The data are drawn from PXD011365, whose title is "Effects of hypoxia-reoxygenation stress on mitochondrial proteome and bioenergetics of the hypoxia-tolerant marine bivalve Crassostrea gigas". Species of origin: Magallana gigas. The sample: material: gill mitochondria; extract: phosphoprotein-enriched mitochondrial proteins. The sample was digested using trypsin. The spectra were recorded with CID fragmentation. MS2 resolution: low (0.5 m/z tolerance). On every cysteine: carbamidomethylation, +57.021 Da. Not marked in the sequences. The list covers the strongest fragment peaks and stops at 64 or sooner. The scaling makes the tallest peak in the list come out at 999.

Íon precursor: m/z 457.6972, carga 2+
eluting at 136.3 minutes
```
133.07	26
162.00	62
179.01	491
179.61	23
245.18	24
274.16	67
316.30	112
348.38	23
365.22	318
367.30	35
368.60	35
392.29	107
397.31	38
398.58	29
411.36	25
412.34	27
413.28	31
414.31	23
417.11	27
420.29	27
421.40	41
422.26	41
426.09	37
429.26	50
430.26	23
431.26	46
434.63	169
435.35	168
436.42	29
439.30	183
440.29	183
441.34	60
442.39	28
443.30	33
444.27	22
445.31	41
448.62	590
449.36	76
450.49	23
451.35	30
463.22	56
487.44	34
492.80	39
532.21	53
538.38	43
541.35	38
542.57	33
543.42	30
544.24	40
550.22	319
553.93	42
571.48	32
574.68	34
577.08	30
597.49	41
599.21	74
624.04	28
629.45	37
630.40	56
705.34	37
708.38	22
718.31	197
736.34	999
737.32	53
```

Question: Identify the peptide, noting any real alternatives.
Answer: APFFSWC
ID confidence: 0.95

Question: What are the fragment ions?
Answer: 179.01 is y1, 316.30 is b3, 365.22 is y2, 448.62 is prec-18^2, 463.22 is b4, 532.21 is b5-18, 550.22 is b5, 599.21 is y4, 718.31 is b6-18, 736.34 is b6, 737.32 is b6 iso1

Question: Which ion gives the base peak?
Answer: Peak m/z 736.34 -> b6: the first 6 residues (APFFSW), charge 1+.

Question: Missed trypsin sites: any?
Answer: There are none.

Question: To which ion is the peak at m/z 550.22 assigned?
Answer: The ion b5 accounts for m/z 550.22: the first 5 residues (APFFS), charge 1+.